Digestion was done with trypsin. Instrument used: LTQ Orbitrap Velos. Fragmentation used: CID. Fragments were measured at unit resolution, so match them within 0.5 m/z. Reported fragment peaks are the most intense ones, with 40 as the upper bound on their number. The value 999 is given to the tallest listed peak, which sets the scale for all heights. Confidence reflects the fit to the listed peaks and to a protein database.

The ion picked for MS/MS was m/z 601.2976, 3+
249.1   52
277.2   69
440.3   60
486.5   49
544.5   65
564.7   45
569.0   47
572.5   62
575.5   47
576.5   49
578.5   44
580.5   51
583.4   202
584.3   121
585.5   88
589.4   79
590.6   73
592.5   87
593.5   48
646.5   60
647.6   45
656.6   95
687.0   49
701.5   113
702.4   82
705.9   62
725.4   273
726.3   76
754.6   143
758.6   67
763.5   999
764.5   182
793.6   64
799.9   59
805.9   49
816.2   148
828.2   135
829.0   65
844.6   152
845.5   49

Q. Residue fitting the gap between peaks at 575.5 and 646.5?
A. They sit 71.0 apart, and that matches alanine (A) (residue mass 71.0).

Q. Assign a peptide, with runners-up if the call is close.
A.
1. FEDVFHSFFASEVIK (confidence 99%)

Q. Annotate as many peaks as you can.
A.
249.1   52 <a2+>
277.2   69 <b2+>
440.3   60 <n/a>
486.5   49 <n/a>
544.5   65 <n/a>
564.7   45 <n/a>
569.0   47 <n/a>
572.5   62 <n/a>
575.5   47 <y5+>
576.5   49 <n/a>
578.5   44 <n/a>
580.5   51 <n/a>
583.4   202 <n/a>
584.3   121 <n/a>
585.5   88 <n/a>
589.4   79 <n/a>
590.6   73 <n/a>
592.5   87 <n/a>
593.5   48 <n/a>
646.5   60 <y6+>
647.6   45 <n/a>
656.6   95 <y11++>
687.0   49 <n/a>
701.5   113 <n/a>
702.4   82 <n/a>
705.9   62 <y12++>
725.4   273 <n/a>
726.3   76 <n/a>
754.6   143 <y13-H2O++>
758.6   67 <n/a>
763.5   999 <y13++>
764.5   182 <n/a>
793.6   64 <y7+>
799.9   59 <n/a>
805.9   49 <n/a>
816.2   148 <n/a>
828.2   135 <y14++>
829.0   65 <n/a>
844.6   152 <n/a>
845.5   49 <n/a>